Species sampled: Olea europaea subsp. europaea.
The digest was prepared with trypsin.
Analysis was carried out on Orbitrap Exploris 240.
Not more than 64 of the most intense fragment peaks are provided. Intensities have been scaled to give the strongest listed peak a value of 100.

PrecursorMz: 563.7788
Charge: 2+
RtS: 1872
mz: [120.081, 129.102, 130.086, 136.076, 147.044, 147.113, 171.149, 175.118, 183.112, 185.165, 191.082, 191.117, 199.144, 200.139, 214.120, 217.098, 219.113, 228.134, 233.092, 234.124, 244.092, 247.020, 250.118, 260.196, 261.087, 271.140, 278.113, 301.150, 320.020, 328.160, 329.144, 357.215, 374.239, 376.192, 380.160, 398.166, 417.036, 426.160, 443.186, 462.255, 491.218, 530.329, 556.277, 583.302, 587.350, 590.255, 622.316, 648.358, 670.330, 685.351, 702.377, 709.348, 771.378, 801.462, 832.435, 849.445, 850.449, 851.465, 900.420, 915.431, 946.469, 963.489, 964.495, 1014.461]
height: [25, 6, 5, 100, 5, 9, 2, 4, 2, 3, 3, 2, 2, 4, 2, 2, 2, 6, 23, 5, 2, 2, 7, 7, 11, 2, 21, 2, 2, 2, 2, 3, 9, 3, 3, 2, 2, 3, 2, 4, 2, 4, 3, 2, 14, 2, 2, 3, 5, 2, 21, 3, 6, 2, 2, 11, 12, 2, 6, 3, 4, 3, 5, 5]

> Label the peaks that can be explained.
147.113 -> y(1)+, 260.196 -> y(2)+, 374.239 -> y(3)+, 530.329 -> y(5)+, 587.350 -> y(6)+, 702.377 -> y(7)+, 849.445 -> y(8)+, 963.489 -> y(9)+, 278.113 -> b(2)+, 129.102 -> y(1)-H2O+, 130.086 -> y(1)-NH3+, 357.215 -> y(3)-NH3+, 685.351 -> y(7)-NH3+, 946.469 -> y(9)-NH3+, 261.087 -> b(2)-NH3+, 250.118 -> a(2)+, 200.139 -> int NI-CO, 214.120 -> int VN, 228.134 -> int NI, 271.140 -> int GVN, 328.160 -> int GGVN, 329.144 -> int N[Deamidated]GGV, 120.081 -> F immonium, 136.076 -> Y immonium, 850.449 -> y(8)+ isotope

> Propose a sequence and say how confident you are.
- YNFN[Deamidated]GGVNIK (confidence 99%)